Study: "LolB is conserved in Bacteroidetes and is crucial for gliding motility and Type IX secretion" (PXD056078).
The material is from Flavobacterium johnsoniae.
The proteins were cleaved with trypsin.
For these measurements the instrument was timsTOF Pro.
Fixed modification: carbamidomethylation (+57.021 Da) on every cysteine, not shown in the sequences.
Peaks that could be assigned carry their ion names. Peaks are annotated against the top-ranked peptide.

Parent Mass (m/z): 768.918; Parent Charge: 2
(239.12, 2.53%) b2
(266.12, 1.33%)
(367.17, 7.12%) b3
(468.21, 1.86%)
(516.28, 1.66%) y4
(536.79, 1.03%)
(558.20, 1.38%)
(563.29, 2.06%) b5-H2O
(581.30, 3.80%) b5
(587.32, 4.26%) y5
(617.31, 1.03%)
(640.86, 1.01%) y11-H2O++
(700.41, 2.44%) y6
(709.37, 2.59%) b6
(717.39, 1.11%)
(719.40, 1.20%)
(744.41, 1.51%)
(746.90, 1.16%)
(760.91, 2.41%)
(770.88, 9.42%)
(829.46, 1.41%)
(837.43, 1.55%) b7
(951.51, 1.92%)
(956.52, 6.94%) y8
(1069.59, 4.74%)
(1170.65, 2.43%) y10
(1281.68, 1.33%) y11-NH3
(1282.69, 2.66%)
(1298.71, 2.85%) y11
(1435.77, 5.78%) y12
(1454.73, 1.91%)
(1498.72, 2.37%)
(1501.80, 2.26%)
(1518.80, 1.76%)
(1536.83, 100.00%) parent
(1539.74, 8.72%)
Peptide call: THQTIQQIANNLR
Probability correct: 99%
Runners-up: none close
Monoisotopic mass: 1535.8168 Da
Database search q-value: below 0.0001
Observed mass: 1535.821 Da
Residues the ladder does not order: T4-I5, N10-R13